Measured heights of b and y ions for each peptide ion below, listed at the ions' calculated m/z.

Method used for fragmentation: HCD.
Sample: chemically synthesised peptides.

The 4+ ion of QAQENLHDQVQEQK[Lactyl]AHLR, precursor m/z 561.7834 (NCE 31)
(175.119 74) (y1)
(200.103 21) (b2)
(213.135 6) (y3(2+))
(248.653 11) (y4(2+))
(288.203 44) (y2)
(348.711 9) (y5(2+))
(412.741 14) (y6(2+))
(425.262 59) (y3)
(477.262 5) (y7(2+))
(496.299 100) (y4)
(520.934 34) (y12(3+))
(541.291 47) (y8(2+))
(571.247 3) (b5)
(582.276 16) (b10(2+))
(590.825 1) (y9(2+))
(596.643 4) (y14(3+))
(639.657 9) (y15(3+))
(654.855 8) (y10(2+))
(696.415 58) (y5)
(706.023 6) (y17(3+))
(710.826 1) (b12(2+))
(712.368 33) (y11(2+))
(774.856 14) (b13(2+))
(780.898 20) (y12(2+))
(824.474 23) (y6)
(837.440 4) (y13(2+))
(953.516 26) (y7)
(958.982 3) (y15(2+))
(978.962 1) (b16(2+))
(1035.504 3) (b17(2+))
(1081.575 8) (y8)
(1308.702 4) (y10)

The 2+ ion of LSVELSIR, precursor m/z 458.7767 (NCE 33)
(175.119 15) (y1)
(201.123 29) (b2)
(288.203 24) (y2)
(300.192 2) (b3)
(429.234 4) (b4)
(542.318 1) (b5)
(716.430 100) (y6)

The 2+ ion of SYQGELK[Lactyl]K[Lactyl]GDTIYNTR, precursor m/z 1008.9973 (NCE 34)
(175.119 22) (y1)
(251.103 13) (b2)
(276.167 14) (y2)
(379.161 11) (b3)
(390.210 16) (y3)
(436.183 8) (b4)
(553.273 33) (y4)
(565.225 10) (b5)
(666.357 12) (y5)
(767.405 47) (y6)
(878.425 5) (b7)
(882.432 12) (y7)
(939.453 100) (y8)
(1139.569 85) (y9)
(1339.685 52) (y10)
(1452.769 36) (y11)
(1581.812 7) (y12)
(1638.833 27) (y13)

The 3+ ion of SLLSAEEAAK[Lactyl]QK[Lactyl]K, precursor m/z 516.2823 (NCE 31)
(147.113 84) (y1)
(201.123 100) (b2)
(314.207 10) (b3)
(338.205 15) (y4(2+))
(347.229 22) (y2)
(373.724 17) (y5(2+))
(409.243 20) (y6(2+))
(475.287 21) (y3)
(538.285 8) (y8(2+))
(673.862 4) (y11(2+))
(675.404 42) (y4)
(730.362 7) (b7)
(730.404 2) (y12(2+))
(746.441 58) (y5)
(801.399 4) (b8)
(817.478 58) (y6)
(872.436 10) (b9)
(946.520 5) (y7)
(1075.563 7) (y8)
(1233.632 11) (y10)

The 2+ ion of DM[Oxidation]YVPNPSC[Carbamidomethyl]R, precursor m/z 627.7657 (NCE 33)
(175.119 82) (y1)
(263.070 51) (b2)
(426.133 26) (b3)
(496.735 4) (y8(2+))
(525.201 3) (b4)
(633.277 8) (y5)
(829.398 100) (y7)
(992.462 17) (y8)

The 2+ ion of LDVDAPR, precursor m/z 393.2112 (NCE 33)
(175.119 36) (y1)
(229.118 29) (b2)
(272.172 17) (y2)
(343.209 100) (y3)
(458.236 52) (y4)
(557.304 61) (y5)
(672.331 67) (y6)

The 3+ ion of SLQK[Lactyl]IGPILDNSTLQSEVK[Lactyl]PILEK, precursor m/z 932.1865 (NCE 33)
(147.113 15) (y1)
(201.123 11) (b2)
(276.155 13) (y2)
(300.192 4) (y5(2+))
(329.182 31) (b3)
(389.239 28) (y3)
(502.324 3) (y4)
(529.298 60) (b4)
(599.376 100) (y5)
(642.382 22) (b5)
(699.404 5) (b6)
(799.492 37) (y6)
(898.561 23) (y7)
(909.540 6) (b8)
(1022.624 4) (b9)
(1027.603 13) (y8)
(1114.635 39) (y9)
(1242.694 22) (y10)
(1355.778 7) (y11)
(1456.826 7) (y12)
(1543.858 3) (y13)

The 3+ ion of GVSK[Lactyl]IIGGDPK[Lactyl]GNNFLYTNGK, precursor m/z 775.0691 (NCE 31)
(147.113 23) (y1)
(157.097 32) (b2)
(204.134 62) (y2)
(244.129 7) (b3)
(318.177 100) (y3)
(348.190 7) (y6(2+))
(419.225 52) (y4)
(478.745 1) (y8(2+))
(557.329 35) (b5)
(564.278 1) (y10(2+))
(582.288 45) (y5)
(627.340 10) (b12(2+))
(670.413 15) (b6)
(695.372 34) (y6)
(712.862 47) (y12(2+))
(741.383 5) (b14(2+))
(784.456 3) (b8)
(827.397 5) (y15(2+))
(842.441 18) (y7)
(899.483 12) (b9)
(940.481 1) (y17(2+))
(956.484 6) (y8)
(996.536 1) (b10)
(1003.515 4) (b18(2+))
(1060.537 1) (b19(2+))
(1070.526 10) (y9)
(1127.548 48) (y10)
(1196.652 1) (b11)
(1253.674 65) (b12)
(1327.664 2) (y11)
(1424.717 7) (y12)
(1879.955 2) (y17)

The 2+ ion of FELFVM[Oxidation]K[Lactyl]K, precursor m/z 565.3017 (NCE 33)
(147.113 13) (y1)
(277.118 100) (b2)
(347.229 33) (y2)
(370.704 5) (y5(2+))
(390.202 11) (b3)
(427.246 3) (y6(2+))
(494.264 33) (y3)
(593.333 41) (y4)
(740.401 49) (y5)
(853.485 46) (y6)
(982.528 8) (y7)

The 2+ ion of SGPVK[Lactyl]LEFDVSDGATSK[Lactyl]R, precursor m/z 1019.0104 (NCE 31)
(145.061 1) (b2)
(175.119 36) (y1)
(242.114 46) (b3)
(341.182 69) (b4)
(375.235 10) (y2)
(462.267 20) (y3)
(541.298 100) (b5)
(554.267 8) (y10(2+))
(563.315 29) (y4)
(634.352 8) (y5)
(654.382 41) (b6)
(691.373 81) (y6)
(692.323 1) (y12(2+))
(748.865 2) (y13(2+))
(783.425 31) (b7)
(806.400 26) (y7)
(848.923 12) (y14(2+))
(893.432 95) (y8)
(930.493 13) (b8)
(946.984 22) (y16(2+))
(975.494 2) (y17(2+))
(992.501 48) (y9)
(1045.520 5) (b9)
(1107.528 53) (y10)
(1144.589 10) (b10)
(1231.620 1) (b11)
(1254.596 86) (y11)
(1346.647 1) (b12)
(1383.639 96) (y12)
(1496.723 89) (y13)
(1662.786 1) (b16)
(1696.839 22) (y14)
(1795.907 2) (y15)
(1862.902 1) (b17)

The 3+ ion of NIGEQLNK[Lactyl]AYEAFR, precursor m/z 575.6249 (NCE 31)
(175.119 40) (y1)
(228.134 27) (b2)
(285.156 9) (b3)
(322.187 10) (y2)
(343.169 3) (y5(2+))
(393.224 33) (y3)
(414.198 5) (b4)
(478.745 4) (y7(2+))
(485.254 6) (b8(2+))
(522.267 44) (y4)
(542.257 17) (b5)
(592.309 2) (y9(2+))
(655.341 9) (b6)
(656.338 4) (y10(2+))
(685.330 100) (y5)
(749.370 2) (y12(2+))
(756.367 55) (y6)
(769.384 7) (b7)
(956.484 10) (y7)
(969.500 3) (b8)
(1040.537 1) (b9)
(1070.526 12) (y8)
(1183.611 3) (y9)
(1311.669 1) (y10)

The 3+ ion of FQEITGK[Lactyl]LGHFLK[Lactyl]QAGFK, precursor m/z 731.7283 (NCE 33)
(147.113 23) (y1)
(176.105 7) (y3(2+))
(276.134 100) (b2)
(294.181 17) (y2)
(351.203 24) (y3)
(405.177 48) (b3)
(422.240 25) (y4)
(518.261 4) (b4)
(550.298 20) (y5)
(574.317 9) (y9(2+))
(602.827 8) (y10(2+))
(659.369 10) (y11(2+))
(750.414 20) (y6)
(759.427 14) (y12(2+))
(787.938 38) (y13(2+))
(838.462 96) (y14(2+))
(863.499 20) (y7)
(895.004 28) (y15(2+))
(950.502 23) (b16(2+))
(959.525 69) (y16(2+))
(1010.567 38) (y8)
(1024.036 5) (b17(2+))
(1147.626 23) (y9)
(1204.647 54) (y10)
(1317.731 32) (y11)
(1574.869 7) (y13)

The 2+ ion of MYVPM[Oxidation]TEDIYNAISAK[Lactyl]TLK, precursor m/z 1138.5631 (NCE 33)
(147.113 100) (y1)
(260.197 17) (y2)
(295.111 50) (b2)
(361.245 32) (y3)
(561.361 20) (y4)
(719.430 47) (y6)
(832.514 34) (y7)
(903.551 41) (y8)
(941.977 31) (y16(2+))
(1017.594 42) (y9)
(1180.657 94) (y10)
(1293.741 25) (y11)
(1408.768 28) (y12)
(1638.859 47) (y14)